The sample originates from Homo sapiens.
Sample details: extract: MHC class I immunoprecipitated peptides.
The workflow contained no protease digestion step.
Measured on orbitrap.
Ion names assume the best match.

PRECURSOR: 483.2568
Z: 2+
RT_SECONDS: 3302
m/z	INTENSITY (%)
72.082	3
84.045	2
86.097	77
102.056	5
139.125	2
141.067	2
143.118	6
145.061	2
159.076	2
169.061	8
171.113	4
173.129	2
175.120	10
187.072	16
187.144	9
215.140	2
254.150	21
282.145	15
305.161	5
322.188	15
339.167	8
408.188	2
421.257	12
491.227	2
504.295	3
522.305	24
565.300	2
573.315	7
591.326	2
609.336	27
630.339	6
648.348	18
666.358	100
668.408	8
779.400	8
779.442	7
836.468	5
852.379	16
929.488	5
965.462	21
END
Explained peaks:
175.12,y1+ +R
322.19,y2+ +F
421.26,y3+ +V
522.31,y4+ +T
609.34,y5+ +S
666.36,y6+ +G
779.44,y7+ +I
836.47,y8+ +G
187.07,b2+ +EG
305.16,y2-NH3+
504.30,y4-H2O+
591.33,y5-H2O+
648.35,y6-H2O+
169.06,b2-H2O+
282.15,b3-H2O+
339.17,b4-H2O+
102.06,a1+
159.08,a2+
143.12,internal GI-CO
145.06,internal GS
171.11,internal GI
72.08,V immonium
84.05,E-H2O immonium
86.10,L/I immonium
Candidates, best first:
- EGIGSTVFR (secure, 99%)
Molecular formula: C42H68N12O14
Theoretical neutral mass: 964.4978 Da
Mass error: +1.3 ppm
Backbone bonds with an ion: 8 of 8
Protein: BTB/POZ domain-containing protein 10 (BTBD10, Q9BSF8)
Position in protein: 218-226
Residues whose order the peaks leave open: none